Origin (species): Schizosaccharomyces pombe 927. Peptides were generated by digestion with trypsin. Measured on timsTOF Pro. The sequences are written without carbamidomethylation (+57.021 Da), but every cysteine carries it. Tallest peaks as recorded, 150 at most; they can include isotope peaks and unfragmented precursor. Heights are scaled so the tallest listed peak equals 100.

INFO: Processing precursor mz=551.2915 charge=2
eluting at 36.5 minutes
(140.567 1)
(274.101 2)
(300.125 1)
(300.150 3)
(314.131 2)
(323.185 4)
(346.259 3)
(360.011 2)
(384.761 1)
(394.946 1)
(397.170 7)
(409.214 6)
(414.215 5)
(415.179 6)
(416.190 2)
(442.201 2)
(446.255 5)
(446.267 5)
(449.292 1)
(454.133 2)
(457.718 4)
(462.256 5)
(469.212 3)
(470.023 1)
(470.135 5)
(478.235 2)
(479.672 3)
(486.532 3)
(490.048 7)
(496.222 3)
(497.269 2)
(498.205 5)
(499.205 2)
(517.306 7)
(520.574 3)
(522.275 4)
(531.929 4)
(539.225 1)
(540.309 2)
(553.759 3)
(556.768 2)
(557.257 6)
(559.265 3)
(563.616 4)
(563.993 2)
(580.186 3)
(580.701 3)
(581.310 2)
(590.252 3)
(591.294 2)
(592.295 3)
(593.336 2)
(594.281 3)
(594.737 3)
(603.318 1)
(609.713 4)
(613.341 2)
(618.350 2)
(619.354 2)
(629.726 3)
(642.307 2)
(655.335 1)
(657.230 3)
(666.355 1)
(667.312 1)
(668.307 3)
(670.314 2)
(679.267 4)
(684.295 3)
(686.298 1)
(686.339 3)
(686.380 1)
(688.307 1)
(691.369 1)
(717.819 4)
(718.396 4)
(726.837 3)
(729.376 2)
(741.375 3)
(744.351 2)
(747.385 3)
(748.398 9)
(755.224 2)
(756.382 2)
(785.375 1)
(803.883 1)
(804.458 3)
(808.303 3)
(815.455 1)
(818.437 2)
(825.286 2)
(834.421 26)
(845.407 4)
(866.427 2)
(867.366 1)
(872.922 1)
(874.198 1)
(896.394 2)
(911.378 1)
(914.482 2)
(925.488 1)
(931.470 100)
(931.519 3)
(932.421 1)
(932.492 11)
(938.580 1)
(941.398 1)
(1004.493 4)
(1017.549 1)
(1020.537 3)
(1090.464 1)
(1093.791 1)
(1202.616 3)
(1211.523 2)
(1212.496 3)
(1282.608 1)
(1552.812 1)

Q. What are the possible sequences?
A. AVPSETAAEVK (confident)

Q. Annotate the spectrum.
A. y9 = 931.470, y8 = 834.421, y5 = 517.306, int. PSETAA = 557.257, y4 = 446.267, y9-NH3++ = 457.718, y7 = 747.385, y6 = 618.350, y7-H2O = 729.376, y6 iso1 = 619.354